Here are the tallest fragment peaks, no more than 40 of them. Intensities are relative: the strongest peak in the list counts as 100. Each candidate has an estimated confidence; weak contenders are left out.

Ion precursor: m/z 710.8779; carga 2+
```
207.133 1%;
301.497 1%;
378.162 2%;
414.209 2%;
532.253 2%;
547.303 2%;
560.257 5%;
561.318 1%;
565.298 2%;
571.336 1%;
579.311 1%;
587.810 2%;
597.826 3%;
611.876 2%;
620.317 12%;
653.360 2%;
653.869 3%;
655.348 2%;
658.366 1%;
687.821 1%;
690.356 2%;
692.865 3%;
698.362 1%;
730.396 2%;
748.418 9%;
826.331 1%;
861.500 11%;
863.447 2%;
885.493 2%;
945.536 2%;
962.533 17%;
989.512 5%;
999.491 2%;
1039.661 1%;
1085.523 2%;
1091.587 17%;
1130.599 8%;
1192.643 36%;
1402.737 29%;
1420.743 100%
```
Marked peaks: 1420.743 is parent | 1192.643 is y11 | 962.533 is y9 | 1091.587 is y10 | 620.317 is y6 | 861.500 is y8 | 748.418 is y7 | 1130.599 is b10 | 560.257 is b5 | 587.810 is y11-H2O 2+ | 999.491 is b9-H2O | 730.396 is y7-H2O | 653.360 is y12 2+ | 945.536 is y9-NH3
Proposed sequence: DLTETLKSELSGK
Estimated probability: 99%
Modified residues: none
Chemical formula: C60H105N15O24
Monoisotopic mass: 1419.7457 Da
Explained intensity: 74%
Precursor neutral mass: 1419.741 Da

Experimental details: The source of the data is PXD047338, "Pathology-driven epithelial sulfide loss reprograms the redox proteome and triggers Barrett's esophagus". The sample comes from Homo sapiens. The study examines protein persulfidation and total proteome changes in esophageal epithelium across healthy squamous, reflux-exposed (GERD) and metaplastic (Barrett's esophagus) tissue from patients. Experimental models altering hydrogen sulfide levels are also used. The sample: material: esophageal biopsy. The peptides result from digestion with trypsin. Data were collected on timsTOF Pro 2.